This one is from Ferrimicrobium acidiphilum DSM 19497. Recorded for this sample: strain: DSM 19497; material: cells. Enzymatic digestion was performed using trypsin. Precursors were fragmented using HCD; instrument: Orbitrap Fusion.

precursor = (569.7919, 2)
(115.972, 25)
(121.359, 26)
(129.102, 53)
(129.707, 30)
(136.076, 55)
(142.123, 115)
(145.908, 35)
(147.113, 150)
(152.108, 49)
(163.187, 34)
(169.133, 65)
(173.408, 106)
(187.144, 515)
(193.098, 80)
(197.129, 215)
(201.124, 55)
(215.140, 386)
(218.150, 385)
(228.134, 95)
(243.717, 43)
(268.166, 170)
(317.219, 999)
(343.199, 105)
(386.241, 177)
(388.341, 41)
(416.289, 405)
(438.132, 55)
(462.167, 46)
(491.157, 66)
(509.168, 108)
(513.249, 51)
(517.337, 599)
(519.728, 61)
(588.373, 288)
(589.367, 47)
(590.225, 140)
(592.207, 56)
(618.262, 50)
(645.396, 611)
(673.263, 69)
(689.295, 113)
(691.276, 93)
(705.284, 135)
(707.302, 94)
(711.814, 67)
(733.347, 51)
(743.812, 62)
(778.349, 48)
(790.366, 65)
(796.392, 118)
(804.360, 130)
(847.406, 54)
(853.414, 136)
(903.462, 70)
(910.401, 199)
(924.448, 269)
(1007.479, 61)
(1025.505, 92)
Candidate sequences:
1) LTAGC[Trioxidation]GATVVAK: 0.90
Modified residues: trioxidation on C5
Molecular formula: C46H83N13O18S
Theoretical neutral mass: 1137.5700 Da
Error: -0.6 ppm
Share of listed intensity explained: 70%
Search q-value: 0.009
Protein match: Cysteine synthase (cysK1, A0A0D8FRU4)
Taxon: Ferrimicrobium acidiphilum
Residues the ladder does not order: none
Peak annotations:
m/z 129.102: y1-H2O
m/z 147.113: y1
m/z 187.144: a2
m/z 197.129: b2-H2O
m/z 201.124: y2-NH3
m/z 215.140: b2
m/z 218.150: y2
m/z 268.166: b3-H2O
m/z 317.219: y3
m/z 343.199: b4
m/z 416.289: y4
m/z 513.249: y11^2
m/z 517.337: y5
m/z 588.373: y6
m/z 645.396: y7
m/z 705.284: b8-H2O
m/z 796.392: y8
m/z 804.360: b9-H2O
m/z 853.414: y9
m/z 924.448: y10
m/z 1007.479: y11-H2O
m/z 1025.505: y11